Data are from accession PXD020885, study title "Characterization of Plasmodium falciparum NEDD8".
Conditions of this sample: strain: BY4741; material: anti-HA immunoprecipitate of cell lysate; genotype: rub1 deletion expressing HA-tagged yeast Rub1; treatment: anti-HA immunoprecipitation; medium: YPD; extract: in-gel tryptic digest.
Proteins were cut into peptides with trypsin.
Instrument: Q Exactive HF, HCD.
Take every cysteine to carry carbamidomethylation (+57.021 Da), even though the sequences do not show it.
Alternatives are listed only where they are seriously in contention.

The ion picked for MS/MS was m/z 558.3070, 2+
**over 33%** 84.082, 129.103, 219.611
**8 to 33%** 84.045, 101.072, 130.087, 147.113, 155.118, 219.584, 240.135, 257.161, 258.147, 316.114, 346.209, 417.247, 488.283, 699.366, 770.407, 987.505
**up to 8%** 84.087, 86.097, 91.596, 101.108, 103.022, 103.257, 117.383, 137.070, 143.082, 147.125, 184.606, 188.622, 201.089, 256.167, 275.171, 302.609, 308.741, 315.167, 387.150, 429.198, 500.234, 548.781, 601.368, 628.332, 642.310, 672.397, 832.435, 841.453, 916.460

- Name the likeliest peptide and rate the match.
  {"KEQEIAQAAK": "90%", "KEQEIAAQAK": "5%"}
These differ by one swap of neighbours.

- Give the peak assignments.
  147.113 = y1, 417.247 = y4, 488.283 = y5, 601.368 = y6, 987.505 = y9, 258.147 = b2, 628.332 = b5, 699.366 = b6, 129.103 = y1-H2O, 130.087 = y1-NH3, 841.453 = y8-NH3, 240.135 = b2-H2O, 101.108 = a1, 387.150 = int EQE, 500.234 = int EQEI, 84.045 = imm(E-H2O), 84.082 = imm(K-NH3), 86.097 = imm(L/I), 101.072 = imm(Q)

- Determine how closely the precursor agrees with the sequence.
  The error is +1.1 ppm relative to the theoretical m/z of 558.3064.

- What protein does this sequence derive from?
  ADP-ribosylation factor-binding protein GGA2 (GGA2, P38817), residues 193 to 202.

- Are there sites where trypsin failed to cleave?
  1 missed: after K1.